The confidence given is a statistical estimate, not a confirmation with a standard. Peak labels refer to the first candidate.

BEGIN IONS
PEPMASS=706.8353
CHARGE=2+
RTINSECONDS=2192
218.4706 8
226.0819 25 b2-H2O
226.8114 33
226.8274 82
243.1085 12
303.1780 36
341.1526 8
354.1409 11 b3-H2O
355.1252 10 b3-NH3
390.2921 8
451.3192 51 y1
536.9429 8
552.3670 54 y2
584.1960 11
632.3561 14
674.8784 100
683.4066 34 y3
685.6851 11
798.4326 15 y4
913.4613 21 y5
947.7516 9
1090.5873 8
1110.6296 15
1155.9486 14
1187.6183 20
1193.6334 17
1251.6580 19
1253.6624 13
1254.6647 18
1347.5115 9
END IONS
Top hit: (+42.01)-SNQQDDMTK(+304.21)
Confidence: 99%
Chemical formula: C50[13C]7H94N14[15N]2O23S
Theoretical neutral mass: 1411.6574 Da
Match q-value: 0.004

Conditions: The digestion used trypsin. Instrument used: Orbitrap Fusion Lumos.